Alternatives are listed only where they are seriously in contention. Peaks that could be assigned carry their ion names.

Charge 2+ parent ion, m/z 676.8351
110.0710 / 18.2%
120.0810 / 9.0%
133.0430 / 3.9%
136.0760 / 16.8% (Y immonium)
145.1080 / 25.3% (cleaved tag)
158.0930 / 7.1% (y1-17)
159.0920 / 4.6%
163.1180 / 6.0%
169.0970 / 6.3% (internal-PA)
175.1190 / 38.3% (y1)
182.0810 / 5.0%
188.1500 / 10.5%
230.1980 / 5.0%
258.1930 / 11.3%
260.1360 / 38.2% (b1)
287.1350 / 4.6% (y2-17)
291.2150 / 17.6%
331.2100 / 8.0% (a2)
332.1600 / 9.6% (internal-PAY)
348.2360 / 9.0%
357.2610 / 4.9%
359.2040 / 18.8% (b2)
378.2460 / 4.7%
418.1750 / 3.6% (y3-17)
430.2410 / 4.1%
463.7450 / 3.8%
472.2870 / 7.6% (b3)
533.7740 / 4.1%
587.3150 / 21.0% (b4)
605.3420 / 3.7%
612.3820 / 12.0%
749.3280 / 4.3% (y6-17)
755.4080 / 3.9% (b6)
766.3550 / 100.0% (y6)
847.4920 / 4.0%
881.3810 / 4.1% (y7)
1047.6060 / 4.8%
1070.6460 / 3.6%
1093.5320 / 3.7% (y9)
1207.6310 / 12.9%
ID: [iTRAQ4plex]-DVLDPAYMER
ID confidence: high
Modifications: an iTRAQ 4-plex tag on the N-terminus; Chemical formula: C56[13C]3H93N14[15N]O19S; Source protein: Nondiscriminating glutamyl-tRNA synthetase EARS2, mitochondrial (Ears2, Q9CXJ1); Protein positions: 392-401; Protein's organism: Mus musculus

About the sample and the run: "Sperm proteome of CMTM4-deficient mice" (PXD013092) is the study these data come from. Material from Mus musculus was analysed. Protease: trypsin. The instrument was Q Exactive.